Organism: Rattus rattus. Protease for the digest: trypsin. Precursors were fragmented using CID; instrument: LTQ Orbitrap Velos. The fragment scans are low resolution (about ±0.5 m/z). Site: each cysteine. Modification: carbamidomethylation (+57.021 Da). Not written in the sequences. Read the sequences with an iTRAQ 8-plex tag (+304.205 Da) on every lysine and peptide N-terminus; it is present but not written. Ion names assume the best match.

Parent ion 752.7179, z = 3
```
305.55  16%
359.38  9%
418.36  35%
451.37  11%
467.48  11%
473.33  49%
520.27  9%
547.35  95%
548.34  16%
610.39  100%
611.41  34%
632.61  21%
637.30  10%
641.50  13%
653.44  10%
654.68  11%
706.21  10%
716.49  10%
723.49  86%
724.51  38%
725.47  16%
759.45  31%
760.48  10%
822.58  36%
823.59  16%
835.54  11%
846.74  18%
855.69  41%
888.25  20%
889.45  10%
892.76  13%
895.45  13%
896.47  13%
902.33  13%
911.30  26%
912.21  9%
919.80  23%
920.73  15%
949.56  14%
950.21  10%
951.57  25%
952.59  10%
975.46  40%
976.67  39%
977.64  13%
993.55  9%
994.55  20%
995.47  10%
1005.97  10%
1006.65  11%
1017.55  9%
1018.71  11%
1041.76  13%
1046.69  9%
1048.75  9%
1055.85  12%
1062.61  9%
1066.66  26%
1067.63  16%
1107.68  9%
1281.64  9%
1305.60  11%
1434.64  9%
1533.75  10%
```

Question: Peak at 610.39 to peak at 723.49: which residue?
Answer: Between the peaks lies a gap of 113.10, matching leucine or isoleucine (L/I), for which the residue mass is 113.08.

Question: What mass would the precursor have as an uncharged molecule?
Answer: 2255.132 Da, the result of (m/z minus 1.00728) times 3.

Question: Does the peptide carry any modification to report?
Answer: The answer is no.

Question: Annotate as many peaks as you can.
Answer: 359.38 [y3+ +IAR], 473.33 [y4+ +N], 610.39 [y5+ +H], 723.49 [y6+ +I], 822.58 [y7+ +V], 951.57 [y8+ +E], 1066.66 [y9+ +D], 1281.64 [y11+ +SQ], 641.50 [y11++], 706.21 [y12++ +E], 855.69 [y15++ +PDS], 418.36 [b1+ +I], 547.35 [b2+ +E], 759.45 [b4+ +PD], 975.46 [b6+ +SE], 1062.61 [b7+ +S], 1305.60 [b9+ +QD], 653.44 [b9++], 1434.64 [b10+ +E], 1533.75 [b11+ +V], 892.76 [b13++ +IH], 949.56 [b14++ +N], 1005.97 [b15++ +I], 1041.76 [b16++ +A], 467.48 [y8-H2O++], 548.34 [b2+ isotope], 611.41 [y5+ isotope], 724.51 [y6+ isotope], 760.48 [b4+ isotope], 823.59 [y7+ isotope], 952.59 [y8+ isotope], 1067.63 [y9+ isotope]

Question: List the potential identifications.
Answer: IEPDSESQDEVIHNIAR, 0.99

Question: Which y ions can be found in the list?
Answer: y3, y4, y5, y6, y7, y8, y9, y11, y12 and y15.